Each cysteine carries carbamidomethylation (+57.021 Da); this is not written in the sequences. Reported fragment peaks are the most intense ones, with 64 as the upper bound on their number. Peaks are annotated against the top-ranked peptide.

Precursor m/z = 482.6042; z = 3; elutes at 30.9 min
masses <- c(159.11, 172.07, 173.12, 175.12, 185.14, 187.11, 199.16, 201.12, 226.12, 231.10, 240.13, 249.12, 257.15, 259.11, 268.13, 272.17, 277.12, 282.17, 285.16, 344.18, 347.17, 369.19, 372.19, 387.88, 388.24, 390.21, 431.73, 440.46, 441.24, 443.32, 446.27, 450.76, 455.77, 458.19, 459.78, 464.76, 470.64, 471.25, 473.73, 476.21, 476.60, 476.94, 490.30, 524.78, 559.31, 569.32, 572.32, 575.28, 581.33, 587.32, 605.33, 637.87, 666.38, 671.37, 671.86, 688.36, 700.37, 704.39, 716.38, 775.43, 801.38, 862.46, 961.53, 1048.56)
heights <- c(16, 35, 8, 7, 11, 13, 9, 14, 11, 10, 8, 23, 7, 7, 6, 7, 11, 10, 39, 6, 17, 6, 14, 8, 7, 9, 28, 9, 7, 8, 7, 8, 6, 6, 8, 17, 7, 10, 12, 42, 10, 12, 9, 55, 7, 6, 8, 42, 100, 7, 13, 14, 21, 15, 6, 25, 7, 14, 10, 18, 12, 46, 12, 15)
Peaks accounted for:
mz,ion
581.33,y12++
524.78,y11++
862.46,y9
285.16,b3
172.07,b2
431.73,y9++
666.38,y14++
775.43,y8
1048.56,y11
671.37,b7
704.39,y7
637.87,y13++
201.12,int LS
605.33,y6
961.53,y10
476.60,precursor-H2O+++
490.30,y5
572.32,y12-H2O++
587.32,y6-H2O
268.13,b3-NH3
Proposed peptides:
1. NGILSVSAVDKGTGK, probability 0.99
Mods: none; Formula: C61H108N18O22; Monoisotopic mass: 1444.7886 Da; Matched intensity: 49%; Backbone bonds with an ion: 10 of 14; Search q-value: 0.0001; Species: Toxoplasma gondii; Order not shown by the fragments: K11-K15

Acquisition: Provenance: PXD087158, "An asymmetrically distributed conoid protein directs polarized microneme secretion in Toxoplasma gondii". Organism: Toxoplasma gondii ME49. The digesting enzyme was trypsin.